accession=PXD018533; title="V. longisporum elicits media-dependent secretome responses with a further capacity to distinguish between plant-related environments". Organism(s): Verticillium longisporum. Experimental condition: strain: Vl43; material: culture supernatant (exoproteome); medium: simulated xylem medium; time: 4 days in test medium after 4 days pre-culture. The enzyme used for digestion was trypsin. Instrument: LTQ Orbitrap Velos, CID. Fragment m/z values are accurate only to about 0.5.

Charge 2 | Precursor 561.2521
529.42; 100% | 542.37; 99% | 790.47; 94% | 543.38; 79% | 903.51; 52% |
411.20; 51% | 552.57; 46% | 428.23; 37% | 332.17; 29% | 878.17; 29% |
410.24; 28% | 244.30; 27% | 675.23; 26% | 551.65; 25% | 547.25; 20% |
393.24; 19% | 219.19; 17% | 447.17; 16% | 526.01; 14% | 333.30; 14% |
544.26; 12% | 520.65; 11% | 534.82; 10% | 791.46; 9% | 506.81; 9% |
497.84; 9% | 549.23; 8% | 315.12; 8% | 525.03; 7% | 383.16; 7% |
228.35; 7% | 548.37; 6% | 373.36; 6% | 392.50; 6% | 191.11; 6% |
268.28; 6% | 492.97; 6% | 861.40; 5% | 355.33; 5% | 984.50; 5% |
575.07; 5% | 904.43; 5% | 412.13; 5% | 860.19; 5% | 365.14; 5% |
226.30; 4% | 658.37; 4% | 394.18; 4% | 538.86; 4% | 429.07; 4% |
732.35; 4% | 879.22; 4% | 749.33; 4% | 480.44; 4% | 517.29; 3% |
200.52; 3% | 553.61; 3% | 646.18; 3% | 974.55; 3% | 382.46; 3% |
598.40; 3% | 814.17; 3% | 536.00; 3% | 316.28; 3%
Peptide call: M(ox)ALDQC(pam)EPK
Reliability: 0.90
Alternatives: none
Mods: oxidation on M1 and propionamide on C6; Molecular formula: C45H76N12O17S2; Monoisotopic mass: 1120.4893 Da; Cleavages seen: 7 of 8; Neutral mass: 1120.490 Da
Matched peaks:
191.11 → a2
219.19 → b2
244.30 → y2
332.17 → b3
355.33 → y3-H2O
373.36 → y3
447.17 → b4
547.25 → y4
548.37 → y4 13C
552.57 → p-H2O++
658.37 → y5-NH3
675.23 → y5
732.35 → b6-NH3
749.33 → b6
790.47 → y6
791.46 → y6 13C
860.19 → b7-H2O
861.40 → b7-NH3
878.17 → b7
879.22 → b7 13C
903.51 → y7
904.43 → y7 13C
974.55 → y8